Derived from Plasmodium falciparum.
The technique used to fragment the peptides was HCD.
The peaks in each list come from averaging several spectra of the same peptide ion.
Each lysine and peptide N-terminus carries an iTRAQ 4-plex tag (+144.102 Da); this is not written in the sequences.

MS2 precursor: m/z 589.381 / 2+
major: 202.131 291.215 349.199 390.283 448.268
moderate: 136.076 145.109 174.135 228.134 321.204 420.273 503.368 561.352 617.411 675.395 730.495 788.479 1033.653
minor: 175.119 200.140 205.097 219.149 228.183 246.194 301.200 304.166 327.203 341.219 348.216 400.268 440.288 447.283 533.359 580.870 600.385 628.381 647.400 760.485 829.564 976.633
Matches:
  GFVLNLVK (confidence 0.99)
Modified residues: only the fixed ones; Elemental formula: C51[13C]6H96N12[15N]2O12; Bonds covered: 7 of 7; Residues whose order the peaks leave open: none
Fragment annotation: 145.11 is cleaved tag, 174.14 is a1+, 200.14 is int(LN-CO), 202.13 is b1+, 228.13 is int(LN), 291.22 is y1+, 321.20 is a2+, 327.20 is int(VLN), 341.22 is int(LNL), 349.20 is b2+, 390.28 is y2+, 420.27 is a3+, 440.29 is int(VLNL), 448.27 is b3+, 503.37 is y3+, 533.36 is a4+, 561.35 is b4+, 580.87 is precursor-NH3++, 600.39 is y4-NH3+, 617.41 is y4+, 647.40 is a5+, 675.40 is b5+, 730.50 is y5+, 760.49 is a6+, 788.48 is b6+, 829.56 is y6+, 976.63 is y7+